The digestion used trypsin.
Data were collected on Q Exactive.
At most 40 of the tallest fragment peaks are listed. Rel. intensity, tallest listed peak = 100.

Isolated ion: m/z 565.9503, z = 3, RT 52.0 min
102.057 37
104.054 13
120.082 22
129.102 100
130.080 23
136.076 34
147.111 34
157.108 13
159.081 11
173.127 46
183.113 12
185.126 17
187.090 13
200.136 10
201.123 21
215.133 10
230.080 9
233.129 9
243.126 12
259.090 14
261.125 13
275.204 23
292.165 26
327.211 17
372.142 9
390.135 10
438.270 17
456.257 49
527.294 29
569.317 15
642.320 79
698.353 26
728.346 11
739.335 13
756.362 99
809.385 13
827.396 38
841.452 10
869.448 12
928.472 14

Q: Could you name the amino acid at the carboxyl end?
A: Lysine, symbol K.

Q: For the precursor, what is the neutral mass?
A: It is 1694.829 Da, since (m/z − 1.00728) × 3 gives that value.

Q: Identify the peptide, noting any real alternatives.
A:
- RGLEADNLEEMYKK - very strong

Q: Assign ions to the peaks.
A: 129.102 [y1-H2O], 756.362 [b7], 642.320 [b6], 456.257 [b4], 827.396 [y6], 136.076 [Imm-Y], 147.111 [y1], 527.294 [b5], 292.165 [YK internal], 698.353 [y5], 275.204 [y2], 327.211 [b3], 438.270 [y3], 569.317 [y4], 259.090 [EE internal], 104.054 [Imm-M], 739.335 [b7-NH3], 809.385 [y6-H2O], 869.448 [b8], 390.135 [EEM internal], 841.452 [a8]